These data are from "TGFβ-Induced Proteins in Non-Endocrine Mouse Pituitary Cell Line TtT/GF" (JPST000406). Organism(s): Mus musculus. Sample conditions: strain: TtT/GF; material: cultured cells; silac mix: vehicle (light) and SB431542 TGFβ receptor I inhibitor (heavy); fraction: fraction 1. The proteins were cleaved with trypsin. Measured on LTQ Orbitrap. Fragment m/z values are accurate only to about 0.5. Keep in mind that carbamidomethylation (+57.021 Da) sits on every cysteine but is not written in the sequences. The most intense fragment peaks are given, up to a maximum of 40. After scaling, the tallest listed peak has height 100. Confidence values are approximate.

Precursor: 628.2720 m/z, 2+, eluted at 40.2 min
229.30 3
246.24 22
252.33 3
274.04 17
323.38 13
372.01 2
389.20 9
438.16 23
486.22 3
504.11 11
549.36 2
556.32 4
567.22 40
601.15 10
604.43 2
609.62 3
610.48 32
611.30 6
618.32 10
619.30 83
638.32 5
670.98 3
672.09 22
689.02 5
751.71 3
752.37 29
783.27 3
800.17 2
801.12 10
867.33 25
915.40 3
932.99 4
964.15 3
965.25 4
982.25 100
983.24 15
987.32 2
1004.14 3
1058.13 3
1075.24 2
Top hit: CLDDNAEDAAR[+6.0201], almost certain, 99%
Molecular formula: C41[13C]6H76N16O22S
Error: +4.2 ppm
Intensity explained: 87%
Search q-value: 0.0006
Protein: Cytochrome c oxidase assembly factor 6 homolog (Coa6, Q8BGD8)
Taxon: Mus musculus
Measured neutral mass: 1254.529 Da
Order taken from the database: C1-L2
Labelled peaks:
246.24: a2
252.33: y2
274.04: b2
323.38: y3
389.20: b3
438.16: y4
486.22: b4-H2O
504.11: b4
549.36: y5-H2O
567.22: y5
601.15: b5-NH3
618.32: b5
619.30: prec-H2O²⁺
638.32: y6
672.09: b6-NH3
689.02: b6
752.37: y7
800.17: b7-H2O
801.12: b7-NH3
867.33: y8
915.40: b8-H2O
965.25: y9-NH3
982.25: y9
983.24: y9 13C
987.32: b9-NH3
1004.14: b9
1075.24: b10